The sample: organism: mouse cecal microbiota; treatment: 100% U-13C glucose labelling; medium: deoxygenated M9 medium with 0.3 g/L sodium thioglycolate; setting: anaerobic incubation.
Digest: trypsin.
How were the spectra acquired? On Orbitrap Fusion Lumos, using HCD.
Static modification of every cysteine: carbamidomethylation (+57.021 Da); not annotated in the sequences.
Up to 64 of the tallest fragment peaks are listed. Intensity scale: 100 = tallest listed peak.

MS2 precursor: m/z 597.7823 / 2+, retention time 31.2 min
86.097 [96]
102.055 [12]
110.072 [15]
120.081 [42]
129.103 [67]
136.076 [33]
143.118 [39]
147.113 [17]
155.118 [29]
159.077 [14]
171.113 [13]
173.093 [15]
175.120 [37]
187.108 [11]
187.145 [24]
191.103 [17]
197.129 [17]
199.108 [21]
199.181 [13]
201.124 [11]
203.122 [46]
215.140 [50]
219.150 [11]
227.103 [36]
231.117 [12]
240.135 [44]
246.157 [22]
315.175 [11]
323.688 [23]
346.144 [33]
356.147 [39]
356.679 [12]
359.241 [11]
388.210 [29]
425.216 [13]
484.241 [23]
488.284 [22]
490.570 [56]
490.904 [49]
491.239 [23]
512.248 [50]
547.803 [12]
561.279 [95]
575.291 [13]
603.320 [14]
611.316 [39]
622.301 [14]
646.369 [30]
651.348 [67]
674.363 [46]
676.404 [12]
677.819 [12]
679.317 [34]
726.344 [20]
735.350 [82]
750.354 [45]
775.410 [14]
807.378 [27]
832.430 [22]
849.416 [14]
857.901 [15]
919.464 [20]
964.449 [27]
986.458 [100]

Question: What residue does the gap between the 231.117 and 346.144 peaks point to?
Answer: With a residue mass of 115.027, aspartate (D) matches the gap of 115.027.

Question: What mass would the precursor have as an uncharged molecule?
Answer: Result 1193.550 Da; calc: (m/z − 1.00728) × 2.

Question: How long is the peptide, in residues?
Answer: 11 residues long.

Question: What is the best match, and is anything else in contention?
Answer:
1. VMDVAGFNDAR, confident

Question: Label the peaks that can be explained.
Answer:
* 175.120 = y1+
* 246.157 = y2+
* 622.301 = y5+
* 679.317 = y6+
* 750.354 = y7+
* 849.416 = y8+
* 425.216 = y8++
* 964.449 = y9+
* 231.117 = b2+
* 346.144 = b3+
* 203.122 = a2+
* 120.081 = F immonium

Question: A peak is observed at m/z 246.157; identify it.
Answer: Assignment for m/z 246.157: y2+, i.e. the last 2 residues (AR), charge 1+.

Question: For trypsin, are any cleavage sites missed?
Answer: Missed sites: 0.

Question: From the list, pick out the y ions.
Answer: y1, y2, y5, y6, y7, y8 and y9.